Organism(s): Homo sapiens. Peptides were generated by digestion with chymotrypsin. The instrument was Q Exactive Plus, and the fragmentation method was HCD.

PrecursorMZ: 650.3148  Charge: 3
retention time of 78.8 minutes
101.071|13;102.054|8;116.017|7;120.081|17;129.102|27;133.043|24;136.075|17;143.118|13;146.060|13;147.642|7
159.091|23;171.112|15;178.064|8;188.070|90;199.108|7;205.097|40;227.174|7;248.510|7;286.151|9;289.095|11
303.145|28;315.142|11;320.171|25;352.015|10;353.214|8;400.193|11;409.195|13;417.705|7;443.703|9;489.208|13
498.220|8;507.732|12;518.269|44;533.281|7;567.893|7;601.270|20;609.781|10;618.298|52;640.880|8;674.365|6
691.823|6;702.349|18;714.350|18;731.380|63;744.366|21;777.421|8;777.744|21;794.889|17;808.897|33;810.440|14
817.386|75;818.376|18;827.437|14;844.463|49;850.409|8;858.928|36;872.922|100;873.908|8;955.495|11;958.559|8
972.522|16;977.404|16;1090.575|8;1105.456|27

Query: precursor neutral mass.
The value is 1947.923 Da, the product of (m/z − 1.00728) and 3.

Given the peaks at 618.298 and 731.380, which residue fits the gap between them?
Taking the difference yields 113.082, in agreement with leucine or isoleucine (L/I), residue mass 113.084.

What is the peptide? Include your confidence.
YRPTPSDC[Carbamidomethyl]QLLREQW
Confidence: 99%

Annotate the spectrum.
  205.097 y1
  618.298 y4
  731.380 y5
  844.463 y6
  972.522 y7
  320.171 b2
  518.269 b4
  702.349 b6
  817.386 b7
  409.195 b7(2+)
  977.404 b8
  489.208 b8(2+)
  1105.456 b9
  609.781 b10(2+)
  744.366 b12(2+)
  808.897 b13(2+)
  872.922 b14(2+)
  315.142 y2-18
  601.270 y4-17
  714.350 y5-17
  827.437 y6-17
  955.495 y7-17
  303.145 b2-17
  400.193 b3-17
  171.112 int(PT-28)
  199.108 int(PT)
  227.174 int(LL)
  286.151 int(RE)
  289.095 int(C[Carbamidomethyl]Q)
  498.220 int(PTPSD)
  101.071 imm Q
  102.054 imm E
  133.043 imm C(cam)
  136.075 imm Y
  159.091 imm W

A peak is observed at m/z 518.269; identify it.
m/z: 518.269 | Ion: b4 | Description: the first 4 residues (YRPT), charge 1+